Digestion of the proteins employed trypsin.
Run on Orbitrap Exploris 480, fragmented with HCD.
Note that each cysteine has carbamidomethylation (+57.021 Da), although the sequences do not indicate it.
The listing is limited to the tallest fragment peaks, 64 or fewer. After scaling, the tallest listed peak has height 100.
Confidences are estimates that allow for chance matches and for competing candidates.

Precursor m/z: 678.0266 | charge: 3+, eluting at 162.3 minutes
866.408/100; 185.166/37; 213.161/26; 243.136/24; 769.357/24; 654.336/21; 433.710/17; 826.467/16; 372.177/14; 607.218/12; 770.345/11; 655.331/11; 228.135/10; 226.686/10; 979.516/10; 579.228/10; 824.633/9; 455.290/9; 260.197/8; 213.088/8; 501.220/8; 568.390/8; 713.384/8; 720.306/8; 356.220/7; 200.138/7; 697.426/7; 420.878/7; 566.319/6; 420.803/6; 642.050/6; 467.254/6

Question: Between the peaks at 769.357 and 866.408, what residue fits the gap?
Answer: The two peaks differ by 97.051; this matches proline (P), residue mass 97.053.

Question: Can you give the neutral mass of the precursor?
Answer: Take the m/z, subtract 1.00728, multiply what remains by 3, and you get 2031.058 Da.

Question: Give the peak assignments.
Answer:
185.166: a2
213.088: internal-PD
213.161: b2
228.135: internal-LN
243.136: internal-IE
260.197: y2
356.220: internal-IEL
372.177: internal-ELE
433.710: y7++
455.290: b4
501.220: internal-ELEE
607.218: internal-PDSCF
654.336: y5
697.426: b6
720.306: internal-PDSCFL
769.357: y6
826.467: b7
866.408: y7
979.516: y8

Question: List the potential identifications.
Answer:
  LVIELEELNLPDSCFLK, probability 0.99